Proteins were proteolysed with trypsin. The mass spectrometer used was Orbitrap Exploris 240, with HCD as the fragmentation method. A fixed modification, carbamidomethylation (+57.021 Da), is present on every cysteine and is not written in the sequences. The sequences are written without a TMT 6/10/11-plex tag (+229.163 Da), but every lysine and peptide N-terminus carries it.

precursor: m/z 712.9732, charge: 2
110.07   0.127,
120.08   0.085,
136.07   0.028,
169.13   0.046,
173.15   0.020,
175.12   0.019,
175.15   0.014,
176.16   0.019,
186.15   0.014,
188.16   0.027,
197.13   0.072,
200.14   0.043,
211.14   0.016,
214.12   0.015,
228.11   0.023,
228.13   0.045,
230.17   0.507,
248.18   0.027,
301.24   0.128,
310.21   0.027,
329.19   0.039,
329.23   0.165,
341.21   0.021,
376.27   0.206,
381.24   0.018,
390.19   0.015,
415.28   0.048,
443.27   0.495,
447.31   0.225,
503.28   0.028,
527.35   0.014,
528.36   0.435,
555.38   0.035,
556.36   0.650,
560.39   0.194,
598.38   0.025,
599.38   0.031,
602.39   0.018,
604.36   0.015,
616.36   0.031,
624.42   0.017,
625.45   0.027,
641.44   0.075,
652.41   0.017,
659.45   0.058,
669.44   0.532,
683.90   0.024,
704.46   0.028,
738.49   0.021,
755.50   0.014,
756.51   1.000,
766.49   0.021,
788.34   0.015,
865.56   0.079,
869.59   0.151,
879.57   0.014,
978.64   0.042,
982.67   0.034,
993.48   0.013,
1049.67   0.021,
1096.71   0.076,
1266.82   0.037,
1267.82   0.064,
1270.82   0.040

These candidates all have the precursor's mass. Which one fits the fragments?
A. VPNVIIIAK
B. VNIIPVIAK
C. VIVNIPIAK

Best fit: B
Count of matched b and y ions: 7 for A, 15 for B and 7 for C.

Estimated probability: 99%
Assigned peaks:
* 169.13 = internal PV-CO
* 197.13 = internal PV
* 200.14 = internal NI-CO
* 211.14 = internal IP
* 228.13 = internal NI
* 230.17 = tag ion
* 301.24 = a1+
* 310.21 = internal IPV
* 329.23 = b1+
* 341.21 = internal NII
* 376.27 = y1+
* 381.24 = internal PVIA
* 415.28 = a2+
* 443.27 = b2+
* 447.31 = y2+
* 528.36 = a3+
* 556.36 = b3+
* 560.39 = y3+
* 641.44 = y4-H2O+
* 652.41 = b4-NH3+
* 659.45 = y4+
* 669.44 = b4+
* 704.46 = precursor-NH3++
* 738.49 = a5+
* 756.51 = y5+
* 766.49 = b5+
* 865.56 = b6+
* 869.59 = y6+
* 978.64 = b7+
* 982.67 = y7+
* 1049.67 = b8+
* 1096.71 = y8+